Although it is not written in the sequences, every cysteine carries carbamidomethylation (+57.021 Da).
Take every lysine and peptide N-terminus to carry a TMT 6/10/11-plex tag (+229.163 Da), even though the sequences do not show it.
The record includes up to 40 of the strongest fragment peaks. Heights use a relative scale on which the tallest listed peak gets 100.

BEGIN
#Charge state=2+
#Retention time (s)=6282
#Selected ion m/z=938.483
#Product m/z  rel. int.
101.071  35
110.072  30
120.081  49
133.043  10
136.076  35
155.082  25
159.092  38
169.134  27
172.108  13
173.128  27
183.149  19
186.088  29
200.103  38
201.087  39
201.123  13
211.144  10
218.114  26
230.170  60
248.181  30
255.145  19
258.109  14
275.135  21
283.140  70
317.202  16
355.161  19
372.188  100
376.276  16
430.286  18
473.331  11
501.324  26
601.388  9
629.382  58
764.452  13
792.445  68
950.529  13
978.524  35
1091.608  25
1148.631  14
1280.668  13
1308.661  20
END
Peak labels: 218.114 -> y2; 275.135 -> y3; 372.188 -> y4; 317.202 -> b1; 430.286 -> b2; 501.324 -> b3; 629.382 -> b4; 792.445 -> b5; 978.524 -> b6; 1091.608 -> b7; 1148.631 -> b8; 1308.661 -> b9; 200.103 -> y2-H2O; 201.087 -> y2-NH3; 258.109 -> y3-NH3; 355.161 -> y4-NH3; 473.331 -> a3; 601.388 -> a4; 764.452 -> a5; 950.529 -> a6; 1280.668 -> a9; 155.082 -> internal PG; 186.088 -> internal GQ; 283.140 -> internal PGQ; 101.071 -> Q immonium; 133.043 -> C(cam) immonium; 136.076 -> Y immonium; 159.092 -> W immonium; 230.170 -> cleaved tag
Top hit: SIAQYWLGCPVPGQA
Probability correct: 99%
Modified residues: only the fixed ones
Calculated monoisotopic mass: 1874.9552 Da
Intensity explained: 78%
Protein match: Vitronectin (VTN, Q3ZBS7)
Taxon: Bos taurus
Neutral mass: 1874.951 Da
Residues the ladder does not order: P10-V11, Q14-A15

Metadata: Species sampled: Bos taurus. Naturally occurring bovine mastitis was studied by quantifying milk and serum proteome changes in healthy cows, cows with subclinical mastitis and cows with clinical mastitis. Samples from individual cows were TMT sixplex labelled together with a pooled internal standard and analysed by shotgun LC-MS/MS; these runs are the serum sets. Experimental condition: material: serum. Proteins were proteolysed with trypsin. Tandem mass spectra were obtained on Q Exactive.